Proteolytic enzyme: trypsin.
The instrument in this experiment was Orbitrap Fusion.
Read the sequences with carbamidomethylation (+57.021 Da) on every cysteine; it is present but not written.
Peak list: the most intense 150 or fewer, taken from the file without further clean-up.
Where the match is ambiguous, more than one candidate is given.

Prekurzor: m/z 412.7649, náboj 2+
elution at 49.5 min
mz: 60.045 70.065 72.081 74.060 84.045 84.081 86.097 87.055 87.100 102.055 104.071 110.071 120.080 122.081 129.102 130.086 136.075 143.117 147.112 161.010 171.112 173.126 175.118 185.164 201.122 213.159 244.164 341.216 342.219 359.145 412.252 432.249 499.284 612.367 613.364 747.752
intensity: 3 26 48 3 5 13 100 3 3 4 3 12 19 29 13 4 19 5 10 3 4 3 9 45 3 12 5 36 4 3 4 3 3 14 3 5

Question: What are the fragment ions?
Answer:
86.10	imm L/I
72.08	imm V
185.16	a2
341.22	y3
70.07	imm P
612.37	y6
84.08	imm K-NH3
129.10	y1-H2O
213.16	b2
147.11	y1
244.16	y2
342.22	y3 13C
130.09	y1-NH3
499.28	y5
173.13	internal IS-CO
60.05	imm S
201.12	internal IS
87.10	imm L/I 13C

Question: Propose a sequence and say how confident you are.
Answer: VIISAPPK
Match confidence: very high, 98%

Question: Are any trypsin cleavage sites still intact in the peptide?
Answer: None present.